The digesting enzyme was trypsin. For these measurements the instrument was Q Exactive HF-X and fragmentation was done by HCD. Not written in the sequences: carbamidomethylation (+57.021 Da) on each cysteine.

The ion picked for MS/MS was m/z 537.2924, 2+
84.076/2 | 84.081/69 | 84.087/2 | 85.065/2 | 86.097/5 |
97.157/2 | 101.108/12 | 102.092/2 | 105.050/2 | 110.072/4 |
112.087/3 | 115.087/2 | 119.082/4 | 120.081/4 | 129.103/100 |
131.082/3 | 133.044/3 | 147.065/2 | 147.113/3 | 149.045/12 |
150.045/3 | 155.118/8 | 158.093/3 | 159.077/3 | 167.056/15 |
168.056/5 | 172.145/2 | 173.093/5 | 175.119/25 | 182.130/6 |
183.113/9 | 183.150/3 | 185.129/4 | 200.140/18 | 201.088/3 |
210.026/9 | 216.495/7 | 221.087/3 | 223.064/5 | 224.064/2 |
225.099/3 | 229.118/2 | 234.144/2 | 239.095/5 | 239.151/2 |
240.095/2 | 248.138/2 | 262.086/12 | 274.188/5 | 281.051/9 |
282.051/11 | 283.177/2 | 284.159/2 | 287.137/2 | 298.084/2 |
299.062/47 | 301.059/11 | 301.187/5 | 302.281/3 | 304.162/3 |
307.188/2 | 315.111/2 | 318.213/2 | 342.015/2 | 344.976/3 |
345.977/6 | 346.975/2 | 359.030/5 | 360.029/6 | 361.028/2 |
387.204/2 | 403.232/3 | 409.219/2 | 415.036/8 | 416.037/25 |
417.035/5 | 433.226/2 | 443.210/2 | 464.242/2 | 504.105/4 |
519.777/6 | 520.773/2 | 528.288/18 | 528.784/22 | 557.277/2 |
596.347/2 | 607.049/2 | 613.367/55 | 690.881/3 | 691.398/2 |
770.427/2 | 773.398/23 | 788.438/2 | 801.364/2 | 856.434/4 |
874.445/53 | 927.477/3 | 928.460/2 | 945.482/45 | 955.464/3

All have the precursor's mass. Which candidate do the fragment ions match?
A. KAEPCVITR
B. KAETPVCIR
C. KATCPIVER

Option C.

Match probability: 99%
Peak identities: 175.119 y1 | 304.162 y2 | 403.232 y3 | 613.367 y5 | 307.188 y5^2 | 773.398 y6 | 387.204 y6^2 | 874.445 y7 | 945.482 y8 | 200.140 b2 | 301.187 b3 | 770.427 b7 | 158.093 y1-NH3 | 287.137 y2-NH3 | 596.347 y5-NH3 | 856.434 y7-H2O | 927.477 y8-H2O | 928.460 y8-NH3 | 464.242 y8-H2O^2 | 182.130 b2-H2O | 183.113 b2-NH3 | 283.177 b3-H2O | 284.159 b3-NH3 | 443.210 b4-H2O | 101.108 a1 | 172.145 a2 | 528.288 precursor-H2O^2 | 528.784 precursor-NH3^2 | 84.081 K-NH3 immonium | 86.097 L/I immonium | 112.087 R-NH3 immonium | 133.044 C(cam) immonium